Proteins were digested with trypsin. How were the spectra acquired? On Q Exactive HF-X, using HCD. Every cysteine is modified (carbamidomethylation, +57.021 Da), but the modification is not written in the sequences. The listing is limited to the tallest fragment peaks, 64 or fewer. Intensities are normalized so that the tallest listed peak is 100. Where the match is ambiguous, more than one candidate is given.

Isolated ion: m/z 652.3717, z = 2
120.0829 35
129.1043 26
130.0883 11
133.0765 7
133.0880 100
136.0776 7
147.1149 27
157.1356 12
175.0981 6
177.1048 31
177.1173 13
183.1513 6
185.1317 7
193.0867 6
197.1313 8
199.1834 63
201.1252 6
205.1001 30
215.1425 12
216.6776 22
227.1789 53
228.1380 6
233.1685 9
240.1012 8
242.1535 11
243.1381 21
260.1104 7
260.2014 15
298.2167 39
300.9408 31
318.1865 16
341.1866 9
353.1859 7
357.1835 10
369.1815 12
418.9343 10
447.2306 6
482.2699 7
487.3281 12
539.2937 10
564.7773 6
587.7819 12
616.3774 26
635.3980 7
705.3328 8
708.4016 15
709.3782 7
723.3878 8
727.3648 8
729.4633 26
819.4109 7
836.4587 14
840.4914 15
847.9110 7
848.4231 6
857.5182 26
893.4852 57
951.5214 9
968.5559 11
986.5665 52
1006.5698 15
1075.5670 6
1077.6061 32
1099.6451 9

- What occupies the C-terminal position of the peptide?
  K, that is, lysine.

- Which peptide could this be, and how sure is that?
  GFIEQIENIIK [90%]

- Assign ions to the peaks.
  {"y8+": 986.5665, "imm F": 120.0829, "a2+": 177.1048, "b2+": 205.1001, "y1+": 147.1149, "y7+": 857.5182, "y6+": 729.4633, "y5+": 616.3774, "y1-H2O+": 129.1043, "b3+": 318.1865, "y2+": 260.2014, "y7-NH3+": 840.4914, "y4+": 487.3281, "y1-NH3+": 130.0883, "y8-H2O+": 968.5559, "IEN internal": 357.1835, "y9+": 1099.6451, "b4+": 447.2306}

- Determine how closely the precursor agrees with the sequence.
  The m/z calculates to 652.3665, so the error is +8.0 ppm.

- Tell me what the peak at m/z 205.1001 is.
  You are looking at b2+ at m/z 205.1001, which corresponds to the first 2 residues (GF), charge 1+.